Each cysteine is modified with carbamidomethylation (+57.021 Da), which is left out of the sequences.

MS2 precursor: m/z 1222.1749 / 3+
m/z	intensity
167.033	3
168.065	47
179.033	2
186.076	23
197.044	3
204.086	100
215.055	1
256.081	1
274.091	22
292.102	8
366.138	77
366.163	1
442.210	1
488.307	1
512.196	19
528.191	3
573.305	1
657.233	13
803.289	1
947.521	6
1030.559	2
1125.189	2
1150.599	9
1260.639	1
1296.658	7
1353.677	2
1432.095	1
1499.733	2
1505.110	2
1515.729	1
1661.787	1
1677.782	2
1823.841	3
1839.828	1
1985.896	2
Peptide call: N[Glycan:HexNAc5Hex6Fuc1NeuAc2]MTLLVEK selected as M+1
How sure: 0.90
Also possible: none
Modifications: an N-glycan of composition HexNAc5Hex6Fuc1NeuAc2 on N1 | Elemental formula: C145H243N17O88S | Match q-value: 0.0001
Annotated peaks:
  168.065 HexNAc-2H2O
  186.076 HexNAc-H2O
  204.086 HexNAc
  274.091 NeuAc-H2O
  292.102 NeuAc
  366.138 HexHexNAc
  442.210 b4-H2O+
  488.307 y4+
  512.196 HexHexNAcFuc
  528.191 Hex2HexNAc
  573.305 b5+
  657.233 HexHexNAcNeuAc
  947.521 Y0+
  1150.599 Y1+
  1296.658 Y1+Fuc+
  1353.677 Y2+
  1499.733 Y2+Fuc+
  1515.729 Y3+
  1677.782 Y4+
  1839.828 Y5+

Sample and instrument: Digestion was done with trypsin. Method used for fragmentation: HCD.